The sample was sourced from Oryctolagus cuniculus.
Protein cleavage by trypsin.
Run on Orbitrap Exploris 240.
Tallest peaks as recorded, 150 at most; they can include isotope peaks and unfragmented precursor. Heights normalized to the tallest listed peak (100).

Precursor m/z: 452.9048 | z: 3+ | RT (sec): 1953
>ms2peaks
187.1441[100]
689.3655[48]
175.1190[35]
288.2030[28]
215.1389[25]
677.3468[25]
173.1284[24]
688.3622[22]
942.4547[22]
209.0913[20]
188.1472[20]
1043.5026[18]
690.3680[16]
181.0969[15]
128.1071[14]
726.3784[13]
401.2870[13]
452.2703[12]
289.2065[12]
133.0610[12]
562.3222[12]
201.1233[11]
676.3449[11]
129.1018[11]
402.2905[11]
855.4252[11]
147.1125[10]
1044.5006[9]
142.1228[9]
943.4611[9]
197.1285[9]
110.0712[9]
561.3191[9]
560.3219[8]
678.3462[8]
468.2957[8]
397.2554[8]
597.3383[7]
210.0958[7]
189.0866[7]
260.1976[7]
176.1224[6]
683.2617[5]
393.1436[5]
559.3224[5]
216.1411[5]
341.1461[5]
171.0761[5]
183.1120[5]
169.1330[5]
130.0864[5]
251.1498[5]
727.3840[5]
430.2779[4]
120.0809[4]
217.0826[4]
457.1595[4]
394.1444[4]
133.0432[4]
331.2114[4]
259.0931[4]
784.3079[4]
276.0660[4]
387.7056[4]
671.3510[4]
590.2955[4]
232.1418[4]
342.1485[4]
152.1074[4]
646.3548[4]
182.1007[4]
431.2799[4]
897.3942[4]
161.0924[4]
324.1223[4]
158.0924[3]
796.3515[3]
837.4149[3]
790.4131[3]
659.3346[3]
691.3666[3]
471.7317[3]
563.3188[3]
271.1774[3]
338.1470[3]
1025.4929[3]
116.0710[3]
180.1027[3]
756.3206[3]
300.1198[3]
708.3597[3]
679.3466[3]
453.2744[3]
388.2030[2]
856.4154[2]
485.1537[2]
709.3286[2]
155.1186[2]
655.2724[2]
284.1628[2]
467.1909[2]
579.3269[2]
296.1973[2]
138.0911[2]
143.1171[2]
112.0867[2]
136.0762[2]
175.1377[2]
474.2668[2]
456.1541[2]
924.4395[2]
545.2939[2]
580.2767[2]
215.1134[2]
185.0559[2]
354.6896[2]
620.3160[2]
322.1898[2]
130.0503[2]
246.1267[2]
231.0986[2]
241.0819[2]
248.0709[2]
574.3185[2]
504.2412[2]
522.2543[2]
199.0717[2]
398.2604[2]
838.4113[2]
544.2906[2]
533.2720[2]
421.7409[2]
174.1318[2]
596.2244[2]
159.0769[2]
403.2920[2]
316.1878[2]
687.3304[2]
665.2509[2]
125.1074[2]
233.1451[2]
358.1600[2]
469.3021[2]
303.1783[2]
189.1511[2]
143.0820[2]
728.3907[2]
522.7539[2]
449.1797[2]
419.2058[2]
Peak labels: 147.1125 y1, 260.1976 y2, 397.2554 y3, 468.2957 y4, 597.3383 y5, 726.3784 y6, 855.4252 y7, 942.4547 y8, 471.7317 y8^2, 1043.5026 y9, 522.2543 y9^2, 201.1233 b2, 129.1018 y1-H2O, 130.0864 y1-NH3, 579.3269 y5-H2O, 708.3597 y6-H2O, 354.6896 y6-H2O^2, 837.4149 y7-H2O, 419.2058 y7-H2O^2, 924.4395 y8-H2O, 1025.4929 y9-H2O, 620.3160 y11-H2O^2, 183.1120 b2-H2O, 296.1973 b3-H2O, 173.1284 a2, 316.1878 TLT internal, 322.1898 AHL internal, 338.1470 EAH internal, 467.1909 EEAH internal, 110.0712 imm H, 174.1318 a2 13C, 398.2604 y3 13C, 469.3021 y4 13C, 522.7539 y9^2 13C, 727.3840 y6 13C, 728.3907 y6 13C2, 838.4113 y7-H2O 13C, 943.4611 y8 13C, 1044.5006 y9 13C
Candidates:
1) VTLTSEEEAHLK (very high)
Mods: none; Chemical formula: C58H97N15O22; Precursor error: -0.5 ppm; Backbone bonds with an ion: 10 of 11; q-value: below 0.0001
Likely co-fragmented peptide: TIEEVVGR, 2+, precursor 451.75. Ions: 175.1190 y1, 215.1389 b2, 232.1418 y2, 331.2114 y3, 430.2779 y4, 559.3224 y5, 688.3622 y6